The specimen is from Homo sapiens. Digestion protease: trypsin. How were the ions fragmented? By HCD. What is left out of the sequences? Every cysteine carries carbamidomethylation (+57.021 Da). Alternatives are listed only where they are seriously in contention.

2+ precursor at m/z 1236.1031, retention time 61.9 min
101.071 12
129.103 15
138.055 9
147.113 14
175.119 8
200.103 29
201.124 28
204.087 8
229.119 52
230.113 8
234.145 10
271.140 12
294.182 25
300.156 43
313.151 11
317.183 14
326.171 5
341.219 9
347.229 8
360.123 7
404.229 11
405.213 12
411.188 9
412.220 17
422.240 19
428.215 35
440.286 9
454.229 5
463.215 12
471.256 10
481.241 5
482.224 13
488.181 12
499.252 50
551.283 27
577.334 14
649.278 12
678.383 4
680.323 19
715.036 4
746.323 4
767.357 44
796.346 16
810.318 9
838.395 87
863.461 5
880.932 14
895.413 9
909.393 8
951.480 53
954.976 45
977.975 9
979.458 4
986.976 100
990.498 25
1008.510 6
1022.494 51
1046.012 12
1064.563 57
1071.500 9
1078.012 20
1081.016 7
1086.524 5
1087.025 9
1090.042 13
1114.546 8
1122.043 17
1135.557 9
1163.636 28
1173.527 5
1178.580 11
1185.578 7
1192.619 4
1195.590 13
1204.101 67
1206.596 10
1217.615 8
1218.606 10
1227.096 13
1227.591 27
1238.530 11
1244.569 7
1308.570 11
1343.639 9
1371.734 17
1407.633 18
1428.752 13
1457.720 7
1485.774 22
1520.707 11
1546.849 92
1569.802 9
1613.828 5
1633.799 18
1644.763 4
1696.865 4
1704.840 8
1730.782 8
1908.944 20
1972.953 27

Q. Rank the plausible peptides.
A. DLAQAPDM[Oxidation]QGGHAVLIASEEQFK, probability 99%

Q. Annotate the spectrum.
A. 101.07 = Q immonium, 129.10 = y1-H2O, 147.11 = y1, 200.10 = internal AQ, 201.12 = a2, 229.12 = b2, 271.14 = internal AQA, 294.18 = y2, 300.16 = b3, 360.12 = internal PDM[Oxidation], 404.23 = y3-H2O, 405.21 = y3-NH3, 411.19 = b4-NH3, 422.24 = y3, 428.22 = b4, 471.26 = a5, 481.24 = b5-H2O, 482.22 = b5-NH3, 488.18 = internal PDM[Oxidation]Q, 499.25 = b5, 551.28 = y4, 680.32 = y5, 767.36 = y6, 838.40 = y7, 880.93 = y16++, 951.48 = y8, 954.98 = y18-CH4SO++, 977.98 = y18-H2O++, 986.98 = y18++, 990.50 = y19-CH4SO++, 1022.49 = y19++, 1064.56 = y9, 1078.01 = y20-NH3++, 1086.52 = y20++, 1087.03 = y20++ M+1, 1090.04 = y21-CH4SO++, 1122.04 = y21++, 1163.64 = y10, 1173.53 = b12-CH4SO, 1178.58 = y22++, 1204.10 = p-CH4SO++, 1227.10 = p-H2O++, 1227.59 = p-NH3++, 1244.57 = b13-CH4SO, 1308.57 = b13, 1343.64 = b14-CH4SO, 1371.73 = y12, 1407.63 = b14, 1428.75 = y13, 1485.77 = y14, 1520.71 = b15, 1569.80 = b16-CH4SO, 1613.83 = y15, 1633.80 = b16, 1696.87 = y16-CH4SO, 1704.84 = b17, 1908.94 = y18-CH4SO, 1972.95 = y18

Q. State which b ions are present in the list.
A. b2, b3, b4, b5, b13, b14, b15, b16 and b17.

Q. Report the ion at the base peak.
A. m/z 986.976 is due to y18++, that is, the last 18 residues (PDMQGGHAVLIASEEQFK), charge 2+.